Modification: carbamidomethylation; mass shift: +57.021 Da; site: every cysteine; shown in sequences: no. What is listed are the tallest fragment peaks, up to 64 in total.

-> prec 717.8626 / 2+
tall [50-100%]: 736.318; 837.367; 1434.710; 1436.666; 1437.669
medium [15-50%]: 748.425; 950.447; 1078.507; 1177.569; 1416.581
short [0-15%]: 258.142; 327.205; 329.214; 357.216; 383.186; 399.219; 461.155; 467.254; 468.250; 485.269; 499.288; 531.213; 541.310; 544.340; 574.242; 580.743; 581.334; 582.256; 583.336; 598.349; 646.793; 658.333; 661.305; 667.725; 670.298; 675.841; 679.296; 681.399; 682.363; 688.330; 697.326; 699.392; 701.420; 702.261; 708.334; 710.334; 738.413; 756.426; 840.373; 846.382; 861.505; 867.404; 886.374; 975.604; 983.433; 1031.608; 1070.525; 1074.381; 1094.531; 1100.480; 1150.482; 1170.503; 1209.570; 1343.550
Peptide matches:
#1 SAVVQITGPEYDR (0.99)
Modifications: none
Formula: C62H99N17O22
Theoretical neutral mass: 1433.7151 Da
Matched intensity: 53%
Protein's organism: Periconia digitata
Precursor neutral mass: 1433.711 Da
Stretches of unproven order: S1-V3, P9-R13
Identified fragments: 679.30 = y5, 736.32 = y6, 837.37 = y7, 950.45 = y8, 1078.51 = y9, 1177.57 = y10, 258.14 = b3, 357.22 = b4, 485.27 = b5, 598.35 = b6, 699.39 = b7, 756.43 = b8, 467.25 = b5-H2O, 682.36 = b7-NH3, 738.41 = b8-H2O, 329.21 = a4, 1434.71 = prec

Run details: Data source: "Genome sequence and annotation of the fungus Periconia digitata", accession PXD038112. The sample under study is from Periconia digitata. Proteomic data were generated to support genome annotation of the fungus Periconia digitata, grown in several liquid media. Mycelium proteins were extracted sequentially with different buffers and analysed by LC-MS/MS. Experimental condition: strain: Y3 (CNCM I-4278); material: mycelium. Proteins were proteolysed with trypsin. Run on timsTOF Pro.